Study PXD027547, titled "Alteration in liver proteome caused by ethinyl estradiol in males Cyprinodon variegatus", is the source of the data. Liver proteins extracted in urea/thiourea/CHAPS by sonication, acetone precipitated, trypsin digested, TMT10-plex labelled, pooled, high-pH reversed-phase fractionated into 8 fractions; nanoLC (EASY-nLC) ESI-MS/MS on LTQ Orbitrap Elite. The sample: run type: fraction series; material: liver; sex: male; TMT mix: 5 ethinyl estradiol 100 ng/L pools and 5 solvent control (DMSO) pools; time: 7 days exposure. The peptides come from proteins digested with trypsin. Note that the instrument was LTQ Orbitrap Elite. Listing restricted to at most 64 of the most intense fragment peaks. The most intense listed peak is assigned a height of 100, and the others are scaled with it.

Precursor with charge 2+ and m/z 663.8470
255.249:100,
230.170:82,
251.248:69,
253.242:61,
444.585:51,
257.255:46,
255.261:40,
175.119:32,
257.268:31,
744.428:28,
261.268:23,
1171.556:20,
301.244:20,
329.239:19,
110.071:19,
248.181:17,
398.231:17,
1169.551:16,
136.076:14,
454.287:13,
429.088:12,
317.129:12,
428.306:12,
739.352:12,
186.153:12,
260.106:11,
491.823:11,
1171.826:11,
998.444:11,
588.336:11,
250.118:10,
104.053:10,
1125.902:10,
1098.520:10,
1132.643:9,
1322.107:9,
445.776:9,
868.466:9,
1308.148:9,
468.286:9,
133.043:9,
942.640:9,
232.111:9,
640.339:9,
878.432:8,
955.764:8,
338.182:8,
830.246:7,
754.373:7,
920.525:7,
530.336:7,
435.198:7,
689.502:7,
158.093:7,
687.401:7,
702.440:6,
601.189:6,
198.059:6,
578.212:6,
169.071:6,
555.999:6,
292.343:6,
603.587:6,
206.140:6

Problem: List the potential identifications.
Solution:
- (tmt)-VVC(cam)VGMNYR (99%)

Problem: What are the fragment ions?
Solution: cleaved tag (230.170), y1 (175.119), b5 (744.428), a1 (301.244), b1 (329.239), imm. Y (136.076), b2 (428.306), y6 (739.352), y8 (998.444), b3 (588.336), imm. M (104.053), imm. C(cam) (133.043), y2 (338.182), y3-NH3 (435.198), y1-NH3 (158.093), b4 (687.401)

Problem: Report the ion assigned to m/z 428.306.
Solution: m/z: 428.306 | Ion: b2 | Description: the first 2 residues (VV), charge 1+

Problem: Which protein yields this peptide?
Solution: Fumarylacetoacetate hydrolase domain containing 2A (A0A3Q2FGK7), residues 115 to 123.